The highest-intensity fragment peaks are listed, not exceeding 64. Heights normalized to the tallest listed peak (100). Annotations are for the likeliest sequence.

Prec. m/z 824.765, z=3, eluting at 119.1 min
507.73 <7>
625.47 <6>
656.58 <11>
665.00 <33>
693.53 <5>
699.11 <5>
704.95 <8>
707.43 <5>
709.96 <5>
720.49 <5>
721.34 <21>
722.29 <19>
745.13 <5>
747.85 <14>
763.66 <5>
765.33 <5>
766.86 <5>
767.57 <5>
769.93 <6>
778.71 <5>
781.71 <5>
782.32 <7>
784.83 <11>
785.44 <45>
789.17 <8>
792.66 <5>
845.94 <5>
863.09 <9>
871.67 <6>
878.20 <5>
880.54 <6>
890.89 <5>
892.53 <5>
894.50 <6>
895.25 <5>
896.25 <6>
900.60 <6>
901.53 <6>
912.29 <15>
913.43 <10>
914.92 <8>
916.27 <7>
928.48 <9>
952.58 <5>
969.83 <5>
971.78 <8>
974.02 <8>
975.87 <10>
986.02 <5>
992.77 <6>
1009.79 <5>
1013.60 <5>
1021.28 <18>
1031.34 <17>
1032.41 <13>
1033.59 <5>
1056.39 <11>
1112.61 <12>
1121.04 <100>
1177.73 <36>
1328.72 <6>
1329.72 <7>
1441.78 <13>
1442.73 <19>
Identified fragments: {"y10": 1031.34, "y18 2+": 974.02, "b6": 625.47, "b12": 1328.72, "b12 2+": 665.00, "b13": 1441.78, "b13 2+": 721.34, "b14 2+": 769.93, "b17 2+": 928.48, "b20 2+": 1056.39, "b21 2+": 1121.04, "y10 iso1": 1032.41}
Leading candidate: DALLLVFANKQDLPNAMNAAEIT
ID confidence: 0.90
Could also be: n/a
Mods: none
Cleavages seen: 8 of 22
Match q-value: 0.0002
Source protein: ADP-ribosylation factor 1 (arf1, P36579)
Order not fixed by the main ion series: D1-L5, F7-D12, N15-M17, N18-A20, I22-T23

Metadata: The analysed material came from Schizosaccharomyces pombe OY26. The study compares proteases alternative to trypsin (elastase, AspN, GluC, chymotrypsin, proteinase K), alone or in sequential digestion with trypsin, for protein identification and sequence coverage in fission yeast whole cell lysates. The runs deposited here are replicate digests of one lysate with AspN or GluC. The sample: strain: oy26; material: whole cell lysate; extract: in-gel digest with AspN. Protein digestion was performed with Asp-N. Mass spectrometer: LTQ Orbitrap Elite. Fragmentation method: CID. Fragments were measured at unit resolution, so match them within 0.5 m/z.